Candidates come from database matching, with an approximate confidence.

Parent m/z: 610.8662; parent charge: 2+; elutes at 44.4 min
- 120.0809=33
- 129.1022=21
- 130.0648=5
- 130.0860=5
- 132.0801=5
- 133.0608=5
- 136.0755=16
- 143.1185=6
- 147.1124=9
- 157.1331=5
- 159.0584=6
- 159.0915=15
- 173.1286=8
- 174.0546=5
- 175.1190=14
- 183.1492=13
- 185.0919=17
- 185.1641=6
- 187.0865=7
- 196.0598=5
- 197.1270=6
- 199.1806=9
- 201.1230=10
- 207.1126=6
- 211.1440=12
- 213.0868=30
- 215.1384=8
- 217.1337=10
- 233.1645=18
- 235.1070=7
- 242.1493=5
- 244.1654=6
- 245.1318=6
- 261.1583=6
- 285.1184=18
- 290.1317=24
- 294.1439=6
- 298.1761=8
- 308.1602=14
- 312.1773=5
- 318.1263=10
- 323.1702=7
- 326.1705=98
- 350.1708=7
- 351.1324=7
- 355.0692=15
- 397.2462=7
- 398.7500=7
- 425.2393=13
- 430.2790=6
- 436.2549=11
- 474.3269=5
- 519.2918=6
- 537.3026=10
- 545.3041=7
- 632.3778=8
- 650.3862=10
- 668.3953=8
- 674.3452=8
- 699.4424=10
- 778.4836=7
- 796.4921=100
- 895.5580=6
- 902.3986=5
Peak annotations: 147.1124: y1 +K, 474.3269: y4 +LTI, 699.4424: y6 +PQ, 796.4921: y7 +P, 398.7500: y7^2+, 895.5580: y8 +V, 213.0868: b2 +DP, 326.1705: b3 +L, 425.2393: b4 +V, 129.1022: y1-18, 130.0860: y1-17, 778.4836: y7-18, 308.1602: b3-18, 185.0919: a2, 298.1761: a3, 397.2462: a4, 183.1492: internal-PL-28, 197.1270: internal-VP, 211.1440: internal-PL, 215.1384: internal-LT, 242.1493: internal-QL, 323.1702: internal-PPQ, 436.2549: internal-PPQL, 537.3026: internal-PPQLT, 632.3778: internal-PLVPPQ, 650.3862: internal-PPQLTI
Match: DPLVPPQLTIK
Confidence: 99%
Modified residues: none; Mass error: +0.2 ppm; Explained intensity: 56%; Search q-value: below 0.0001; Source protein: NADH-ubiquinone oxidoreductase 75 kDa subunit, mitochondrial (Ndufs1, Q91VD9); Residues whose order the peaks leave open: D1-P2, P6-Q7, L8-I10

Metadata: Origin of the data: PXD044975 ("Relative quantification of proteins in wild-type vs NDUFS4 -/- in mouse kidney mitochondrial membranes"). The sample was sourced from Mus musculus. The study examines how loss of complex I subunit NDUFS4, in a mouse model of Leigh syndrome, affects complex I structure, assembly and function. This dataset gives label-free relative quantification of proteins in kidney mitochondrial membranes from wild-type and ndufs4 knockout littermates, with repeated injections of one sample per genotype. Sample conditions: material: kidney mitochondrial membranes; genotype: wild type; health: healthy; time: age 4-5 weeks. The sample was digested using trypsin. Mass spectrometer: Q Exactive HF. Fragmentation method: HCD.